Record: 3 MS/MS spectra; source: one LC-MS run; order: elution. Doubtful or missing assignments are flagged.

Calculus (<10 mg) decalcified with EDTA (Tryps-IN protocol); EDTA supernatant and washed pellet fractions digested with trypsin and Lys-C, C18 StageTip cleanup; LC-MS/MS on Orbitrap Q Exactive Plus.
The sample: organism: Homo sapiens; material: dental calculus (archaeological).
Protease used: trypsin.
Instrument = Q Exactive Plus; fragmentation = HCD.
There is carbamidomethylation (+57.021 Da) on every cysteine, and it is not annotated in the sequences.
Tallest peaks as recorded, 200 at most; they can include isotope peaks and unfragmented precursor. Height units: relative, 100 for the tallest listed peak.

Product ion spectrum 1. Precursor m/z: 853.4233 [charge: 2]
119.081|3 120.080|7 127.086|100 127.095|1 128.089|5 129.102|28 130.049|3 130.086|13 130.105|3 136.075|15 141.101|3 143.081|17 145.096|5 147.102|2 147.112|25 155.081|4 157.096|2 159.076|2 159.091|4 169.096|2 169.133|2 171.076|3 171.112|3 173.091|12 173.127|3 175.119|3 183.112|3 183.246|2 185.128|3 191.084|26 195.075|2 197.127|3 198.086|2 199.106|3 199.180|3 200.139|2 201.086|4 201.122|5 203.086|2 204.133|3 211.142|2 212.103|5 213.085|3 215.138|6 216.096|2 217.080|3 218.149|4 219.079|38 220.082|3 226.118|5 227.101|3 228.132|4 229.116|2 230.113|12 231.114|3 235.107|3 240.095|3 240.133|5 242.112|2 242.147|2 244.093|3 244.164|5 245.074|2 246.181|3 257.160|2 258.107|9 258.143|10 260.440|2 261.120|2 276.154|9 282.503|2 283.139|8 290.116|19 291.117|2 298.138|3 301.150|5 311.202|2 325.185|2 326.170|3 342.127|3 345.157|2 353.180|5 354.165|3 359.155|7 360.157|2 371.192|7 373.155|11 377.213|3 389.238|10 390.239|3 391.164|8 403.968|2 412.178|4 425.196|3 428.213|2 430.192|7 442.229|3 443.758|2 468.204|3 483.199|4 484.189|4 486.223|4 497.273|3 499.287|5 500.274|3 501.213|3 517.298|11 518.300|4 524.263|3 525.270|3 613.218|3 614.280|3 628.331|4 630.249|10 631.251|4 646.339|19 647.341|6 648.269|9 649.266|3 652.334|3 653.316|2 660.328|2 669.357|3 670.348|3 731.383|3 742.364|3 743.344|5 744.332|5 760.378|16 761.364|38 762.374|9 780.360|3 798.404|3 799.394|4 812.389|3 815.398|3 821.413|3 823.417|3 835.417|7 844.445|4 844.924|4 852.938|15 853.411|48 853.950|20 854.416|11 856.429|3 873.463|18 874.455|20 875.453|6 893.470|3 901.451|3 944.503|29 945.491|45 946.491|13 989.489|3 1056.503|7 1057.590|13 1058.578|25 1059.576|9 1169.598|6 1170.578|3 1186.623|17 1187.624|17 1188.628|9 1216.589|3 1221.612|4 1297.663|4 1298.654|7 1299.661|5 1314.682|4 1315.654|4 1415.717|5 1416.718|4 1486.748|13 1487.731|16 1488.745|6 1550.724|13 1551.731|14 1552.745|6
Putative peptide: SMATQEIALNEQLEK as its M+1 isotope
Probability: 0.55
Also possible: SMATQEIALN(+0.98)EQLEK [0.35]
Deamidation and a 13C precursor both add about 1 Da.
Measured neutral mass: 1704.832 Da (M+1 peak)
Peak identities under the best match: 129.102 [y1-H2O]; 130.086 [y1-NH3]; 130.105 [y1-H2O M+1]; 145.096 [internal AT-CO]; 147.112 [y1]; 155.081 [internal AT-H2O]; 173.091 [internal AT]; 185.128 [internal IA]; 191.084 [a2]; 200.139 [internal LN-CO]; 203.086 [internal MA]; 212.103 [internal TQ-H2O]; 216.096 [internal NE-CO]; 219.079 [b2]; 220.082 [b2 M+1]; 228.132 [internal LN]; 230.113 [internal TQ]; 231.114 [internal TQ M+1]; 240.095 [internal QE-H2O]; 242.147 [internal QL]; 244.093 [internal NE]; 258.107 [internal QE]; 258.143 [y2-H2O]; 276.154 [y2]; 283.139 [internal ATQ-H2O]; 290.116 [b3]; 291.117 [b3 M+1]; 301.150 [internal ATQ]; 353.180 [internal QEI-H2O]; 359.155 [internal TQE]; 360.157 [internal TQE M+1]; 371.192 [internal QEI]; 373.155 [b4-H2O]; 389.238 [y3]; 390.239 [y3 M+1]; 391.164 [b4]; 428.213 [internal ALNE]; 430.192 [internal ATQE]; 442.229 [internal QEIA]; 499.287 [y4-H2O]; 500.274 [y4-NH3]; 501.213 [b5-H2O]; 517.298 [y4]; 518.300 [y4 M+1]; 628.331 [y5-H2O]; 630.249 [b6-H2O]; 631.251 [b6-H2O M+1]; 646.339 [y5]; 647.341 [y5 M+1]; 648.269 [b6]; 742.364 [y6-H2O]; 743.344 [b7-H2O]; 760.378 [y6]; 856.429 [y7-NH3]; 873.463 [y7]; 944.503 [y8]; 1057.590 [y9]; 1169.598 [y10-NH3]; 1186.623 [y10]; 1187.624 [y10 M+1]; 1188.628 [y10 M+2]; 1297.663 [y11-NH3]; 1314.682 [y11]; 1415.717 [y12]; 1416.718 [y12 M+1]; 1486.748 [y13]

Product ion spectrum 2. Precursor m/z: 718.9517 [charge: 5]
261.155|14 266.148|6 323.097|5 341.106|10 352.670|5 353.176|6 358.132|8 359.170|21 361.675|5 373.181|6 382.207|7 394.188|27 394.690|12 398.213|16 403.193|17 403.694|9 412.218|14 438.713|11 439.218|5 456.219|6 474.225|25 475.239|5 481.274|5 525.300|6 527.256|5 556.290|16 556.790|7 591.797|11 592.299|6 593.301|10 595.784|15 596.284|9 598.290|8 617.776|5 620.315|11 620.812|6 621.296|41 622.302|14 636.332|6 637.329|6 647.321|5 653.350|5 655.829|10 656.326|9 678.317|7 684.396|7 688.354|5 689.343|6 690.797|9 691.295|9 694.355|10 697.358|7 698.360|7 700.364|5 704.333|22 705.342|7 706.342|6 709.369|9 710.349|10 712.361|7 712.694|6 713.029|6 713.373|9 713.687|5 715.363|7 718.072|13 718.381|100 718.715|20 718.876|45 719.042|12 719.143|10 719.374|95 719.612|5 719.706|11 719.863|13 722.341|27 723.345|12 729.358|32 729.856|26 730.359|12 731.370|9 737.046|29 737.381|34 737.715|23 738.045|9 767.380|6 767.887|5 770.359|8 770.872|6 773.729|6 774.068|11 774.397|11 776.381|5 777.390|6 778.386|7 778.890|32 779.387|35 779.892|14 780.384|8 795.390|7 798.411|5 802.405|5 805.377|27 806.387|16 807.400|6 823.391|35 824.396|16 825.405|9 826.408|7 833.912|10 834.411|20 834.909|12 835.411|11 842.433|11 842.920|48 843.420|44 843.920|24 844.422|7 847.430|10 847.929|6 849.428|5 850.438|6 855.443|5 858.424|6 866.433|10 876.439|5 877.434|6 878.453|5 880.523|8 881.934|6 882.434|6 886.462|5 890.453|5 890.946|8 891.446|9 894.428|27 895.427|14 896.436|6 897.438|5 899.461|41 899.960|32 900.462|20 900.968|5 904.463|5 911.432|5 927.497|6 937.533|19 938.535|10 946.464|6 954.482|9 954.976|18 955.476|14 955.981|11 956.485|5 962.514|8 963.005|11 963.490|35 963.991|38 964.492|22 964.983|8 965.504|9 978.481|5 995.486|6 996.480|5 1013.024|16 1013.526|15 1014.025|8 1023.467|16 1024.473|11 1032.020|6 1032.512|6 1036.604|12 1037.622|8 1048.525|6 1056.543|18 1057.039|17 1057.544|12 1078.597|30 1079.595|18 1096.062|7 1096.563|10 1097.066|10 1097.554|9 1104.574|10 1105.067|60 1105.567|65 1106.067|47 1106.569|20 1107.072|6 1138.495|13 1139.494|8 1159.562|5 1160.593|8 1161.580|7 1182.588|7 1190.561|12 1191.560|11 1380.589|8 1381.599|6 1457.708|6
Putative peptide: RSETFTTAEDNQPSVQIQVFQGEREIAQ(+0.98)HNK as its M+2 isotope
Probability: 0.85
Also possible: nothing close
Chemical formula: C152H238N46O55
Intensity explained: 60%
Measured neutral mass: 3589.722 Da (M+2 peak)
Residues whose order the peaks leave open: R1-E3, N11-Q12, G22-I26, N30-K31
Peak identities: 261.155 [y2]; 352.670 [b6-H2O(2+)]; 358.132 [internal DNQ]; 361.675 [b6(2+)]; 373.181 [b3]; 398.213 [y3]; 403.193 [b7-H2O(2+)]; 403.694 [b7-H2O(2+) M+1]; 412.218 [internal QPSV]; 438.713 [b8-H2O(2+)]; 439.218 [b8-H2O(2+) M+1]; 456.219 [b4-H2O]; 474.225 [b4]; 525.300 [internal PSVQI]; 527.256 [y4]; 591.797 [y10(2+)]; 592.299 [y10(2+) M+1]; 593.301 [a5]; 598.290 [y5]; 621.296 [b5]; 622.302 [b5 M+1]; 655.829 [y11(2+)]; 656.326 [y11(2+) M+1]; 690.797 [b12(2+)]; 691.295 [b12(2+) M+1]; 694.355 [y6-NH3]; 704.333 [b6-H2O]; 705.342 [b6-H2O M+1]; 706.342 [b6-H2O M+2]; 722.341 [b6]; 723.345 [b6 M+1]; 729.358 [y12(2+)]; 729.856 [y12(2+) M+1]; 730.359 [y12(2+) M+2]; 737.046 [y19(3+)]; 737.381 [y19(3+) M+1]; 737.715 [y19(3+) M+2]; 738.045 [y19(3+) M+3]; 778.890 [y13(2+)]; 779.387 [y13(2+) M+1]; 779.892 [y13(2+) M+2]; 805.377 [b7-H2O]; 806.387 [b7-H2O M+1]; 823.391 [b7]; 824.396 [b7 M+1]; 825.405 [b7 M+2]; 826.408 [b7 M+3]; 833.912 [y14-H2O(2+)]; 834.411 [y14-NH3(2+)]; 834.909 [y14-NH3(2+) M+1]; 835.411 [y14-NH3(2+) M+2]; 842.920 [y14(2+)]; 843.420 [y14(2+) M+1]; 843.920 [y14(2+) M+2]; 844.422 [y14(2+) M+3]; 866.433 [a8]; 890.453 [y15-H2O(2+)]; 890.946 [y15-NH3(2+)]; 891.446 [y15-NH3(2+) M+1]; 894.428 [b8]; 895.427 [b8 M+1]; 896.436 [b8 M+2]; 897.438 [b8 M+3]; 899.461 [y15(2+)]; 899.960 [y15(2+) M+1]; 900.462 [y15(2+) M+2]; 900.968 [y15(2+) M+3]; 954.482 [y16-H2O(2+)]; 954.976 [y16-NH3(2+)]; 955.476 [y16-NH3(2+) M+1]; 955.981 [y16-NH3(2+) M+2]; 956.485 [y16-NH3(2+) M+3]; 963.490 [y16(2+)]; 963.991 [y16(2+) M+1]; 964.492 [y16(2+) M+2]; 1013.024 [y17(2+)]; 1013.526 [y17(2+) M+1]; 1014.025 [y17(2+) M+2]; 1023.467 [b9]; 1024.473 [b9 M+1]; 1056.543 [y18(2+)]; 1057.039 [y18(2+) M+1]; 1057.544 [y18(2+) M+2]; 1096.062 [y19-H2O(2+)]; 1096.563 [y19-NH3(2+)]; 1097.066 [y19-NH3(2+) M+1]; 1105.067 [y19(2+)]; 1105.567 [y19(2+) M+1]; 1106.067 [y19(2+) M+2]; 1106.569 [y19(2+) M+3]; 1138.495 [b10]; 1139.494 [b10 M+1]; 1182.588 [y10]; 1380.589 [b12]; 1381.599 [b12 M+1]; 1457.708 [y12]

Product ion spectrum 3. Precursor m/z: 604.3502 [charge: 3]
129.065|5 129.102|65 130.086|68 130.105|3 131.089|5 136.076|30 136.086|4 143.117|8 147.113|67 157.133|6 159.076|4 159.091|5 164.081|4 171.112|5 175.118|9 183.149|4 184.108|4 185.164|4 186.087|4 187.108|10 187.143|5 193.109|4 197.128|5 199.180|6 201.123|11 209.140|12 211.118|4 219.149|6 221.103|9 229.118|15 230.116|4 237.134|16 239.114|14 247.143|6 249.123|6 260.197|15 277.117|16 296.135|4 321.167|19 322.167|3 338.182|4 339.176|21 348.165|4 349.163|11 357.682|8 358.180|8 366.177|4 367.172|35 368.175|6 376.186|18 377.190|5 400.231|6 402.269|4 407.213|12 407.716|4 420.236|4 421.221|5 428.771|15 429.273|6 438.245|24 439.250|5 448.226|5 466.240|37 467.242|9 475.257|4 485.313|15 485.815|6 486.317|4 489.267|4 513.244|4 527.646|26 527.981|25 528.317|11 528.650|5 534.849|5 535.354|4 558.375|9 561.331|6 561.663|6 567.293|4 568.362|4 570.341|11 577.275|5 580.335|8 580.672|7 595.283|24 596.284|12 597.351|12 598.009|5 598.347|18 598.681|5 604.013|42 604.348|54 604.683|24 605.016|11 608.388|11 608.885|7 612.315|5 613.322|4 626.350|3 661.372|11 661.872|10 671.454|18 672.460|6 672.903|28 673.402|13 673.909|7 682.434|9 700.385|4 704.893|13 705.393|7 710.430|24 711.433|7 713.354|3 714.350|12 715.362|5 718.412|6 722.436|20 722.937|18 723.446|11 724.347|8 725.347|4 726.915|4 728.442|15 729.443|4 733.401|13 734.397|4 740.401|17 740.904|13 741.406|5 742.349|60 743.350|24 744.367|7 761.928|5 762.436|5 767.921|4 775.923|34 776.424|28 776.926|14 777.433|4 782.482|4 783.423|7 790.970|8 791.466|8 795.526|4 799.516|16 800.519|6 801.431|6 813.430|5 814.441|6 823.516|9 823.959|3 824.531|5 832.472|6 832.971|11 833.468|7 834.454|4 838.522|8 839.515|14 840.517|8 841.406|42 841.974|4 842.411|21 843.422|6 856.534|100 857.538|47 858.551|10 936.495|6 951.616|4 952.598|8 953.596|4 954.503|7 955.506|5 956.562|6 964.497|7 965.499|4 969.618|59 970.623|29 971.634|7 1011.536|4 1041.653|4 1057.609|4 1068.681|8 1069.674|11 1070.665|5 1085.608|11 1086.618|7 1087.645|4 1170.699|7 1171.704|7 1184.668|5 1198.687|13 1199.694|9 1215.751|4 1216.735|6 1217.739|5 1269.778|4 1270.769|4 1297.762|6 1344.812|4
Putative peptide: AGTHVEFVLGQIRAALK as its M+1 isotope
Probability: 0.99
Also possible: nothing close
Chemical formula: C82H136N24O22
Intensity explained: 73%
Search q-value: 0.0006
Measured neutral mass: 1810.029 Da (M+1 peak)
Residues whose order the peaks leave open: none
Peak identities: 129.065 [b2]; 129.102 [y1-H2O]; 130.086 [y1-NH3]; 130.105 [y1-H2O M+1]; 131.089 [y1-NH3 M+1]; 143.117 [internal LG-CO]; 147.113 [y1]; 159.076 [internal GT]; 171.112 [internal LG]; 186.087 [internal GQ]; 201.123 [internal VE-CO]; 209.140 [internal HV-CO]; 211.118 [internal TH-CO]; 219.149 [internal FV-CO]; 221.103 [internal TH-H2O]; 229.118 [internal VE]; 230.116 [b3]; 237.134 [internal HV]; 239.114 [internal TH]; 247.143 [internal FV]; 249.123 [internal EF-CO]; 260.197 [y2]; 277.117 [internal EF]; 296.135 [internal GTH]; 338.182 [internal THV]; 339.176 [a4]; 348.165 [internal HVE-H2O]; 349.163 [b4-H2O]; 366.177 [internal HVE]; 367.172 [b4]; 368.175 [b4 M+1]; 376.186 [internal VEF]; 377.190 [internal VEF M+1]; 402.269 [y4]; 428.771 [y8(2+)]; 429.273 [y8(2+) M+1]; 438.245 [a5]; 439.250 [a5 M+1]; 448.226 [b5-H2O]; 466.240 [b5]; 467.242 [b5 M+1]; 475.257 [internal VEFV]; 485.313 [y9(2+)]; 485.815 [y9(2+) M+1]; 486.317 [y9(2+) M+2]; 489.267 [internal EFVL]; 513.244 [internal HVEF]; 527.646 [y14(3+)]; 527.981 [y14(3+) M+1]; 528.317 [y14(3+) M+2]; 528.650 [y14(3+) M+3]; 534.849 [y10(2+)]; 535.354 [y10(2+) M+1]; 558.375 [y5]; 561.331 [y15(3+)]; 561.663 [y15(3+) M+1]; 577.275 [b6-H2O]; 580.335 [y16(3+)]; 580.672 [y16(3+) M+1]; 595.283 [b6]; 596.284 [b6 M+1]; 598.009 [prec-H2O(3+)]; 598.347 [prec-NH3(3+)]; 598.681 [prec-NH3(3+) M+1]; 604.013 [prec(3+)]; 604.348 [prec(3+) M+1]; 604.683 [prec(3+) M+2]; 605.016 [prec(3+) M+3]; 608.388 [y11(2+)]; 608.885 [y11(2+) M+1]; 671.454 [y6]; 672.460 [y6 M+1]; 672.903 [y12(2+)]; 673.402 [y12(2+) M+1]; 673.909 [y12(2+) M+2]; 704.893 [b13(2+)]; 705.393 [b13(2+) M+1]; 722.436 [y13(2+)]; 722.937 [y13(2+) M+1]; 723.446 [y13(2+) M+2]; 724.347 [b7-H2O]; 725.347 [b7-H2O M+1]; 740.401 [b14(2+)]; 740.904 [b14(2+) M+1]; 741.406 [b14(2+) M+2]; 742.349 [b7]; 743.350 [b7 M+1]; 775.923 [b15(2+)]; 776.424 [b15(2+) M+1]; 776.926 [b15(2+) M+2]; 777.433 [b15(2+) M+3]; 782.482 [y7-NH3]; 790.970 [y14(2+)]; 791.466 [y14(2+) M+1]; 799.516 [y7]; 800.519 [y7 M+1]; 823.959 [b16-NH3(2+)]; 832.472 [b16(2+)]; 832.971 [y15-NH3(2+)]; 833.468 [y15-NH3(2+) M+1]; 839.515 [y8-NH3]; 840.517 [y8-NH3 M+1]; 856.534 [y8]; 857.538 [y8 M+1]; 936.495 [b9-H2O]; 952.598 [y9-NH3]; 953.596 [y9-NH3 M+1]; 954.503 [b9]; 955.506 [b9 M+1]; 969.618 [y9]; 970.623 [y9 M+1]; 971.634 [y9 M+2]; 1011.536 [b10]; 1068.681 [y10]; 1215.751 [y11]; 1344.812 [y12]